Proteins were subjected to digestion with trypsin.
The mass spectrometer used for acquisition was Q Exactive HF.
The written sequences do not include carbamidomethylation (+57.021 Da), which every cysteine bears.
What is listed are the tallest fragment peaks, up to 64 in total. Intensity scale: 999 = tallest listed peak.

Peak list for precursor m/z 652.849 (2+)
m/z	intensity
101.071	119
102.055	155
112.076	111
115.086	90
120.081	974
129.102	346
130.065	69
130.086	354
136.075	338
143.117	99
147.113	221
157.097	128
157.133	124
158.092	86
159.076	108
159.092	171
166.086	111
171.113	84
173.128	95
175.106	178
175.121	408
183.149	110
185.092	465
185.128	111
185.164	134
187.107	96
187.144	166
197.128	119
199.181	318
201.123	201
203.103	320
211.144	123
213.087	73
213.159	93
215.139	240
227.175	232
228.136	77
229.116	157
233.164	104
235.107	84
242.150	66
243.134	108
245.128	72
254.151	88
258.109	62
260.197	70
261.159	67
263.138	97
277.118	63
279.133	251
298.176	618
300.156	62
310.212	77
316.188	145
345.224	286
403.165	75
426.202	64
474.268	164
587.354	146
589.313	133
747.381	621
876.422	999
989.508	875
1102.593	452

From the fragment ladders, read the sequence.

In neutral form, the 2+ precursor at m/z 652.849 has a mass of 1303.683 Da.

Starting from water plus a proton (19.018), the y series reads from the C-terminus:
y1 175.121: +156.103 = R
y3 345.224: +170.103 = maybe A + V, or G + L/I; order not shown
y4 474.268: +129.044 = E
y5 587.354: +113.086 = L/I
y6 747.381: +160.027 = C(+57.02)
y7 876.422: +129.041 = E
y8 989.508: +113.086 = L/I
y9 1102.593: +113.085 = L/I
From the last y ion to the whole peptide (MH+): 202.10 = maybe T + T

b series, reading in from the N-terminus, initial value a proton (1.007):
b2 203.103: +202.096 = maybe A + M, or T + T; order not shown
b3 316.188: +113.085 = L/I

That gives [202.096]LLECLE[170.103]R; these steps do not settle the rest. Mass does not tell L from I, so L stands for either.

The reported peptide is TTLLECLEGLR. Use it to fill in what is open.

- TT: calculated 202.095, observed 202.096
- GL: calculated 170.106, observed 170.103
Its calculated mass is 1303.681 Da, and the precursor gives 1303.683.

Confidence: 99%
Marked peaks: 876.422 = y7, 989.508 = y8, 747.381 = y6, 298.176 = b3-H2O, 185.092 = b2-H2O, 1102.593 = y9, 175.121 = y1, 203.103 = b2, 199.181 = int(LL-CO), 345.224 = y3, 215.139 = int(TL), 227.175 = int(LL), 175.106 = a2, 187.144 = int(TL-CO), 474.268 = y4, 102.055 = immonium E, 587.354 = y5, 316.188 = b3, 197.128 = int(TL-H2O), 243.134 = int(LE), 143.117 = int(GL-CO), 158.092 = y1-NH3, 171.113 = int(GL), 403.165 = int(LEC), 300.156 = int(LEG)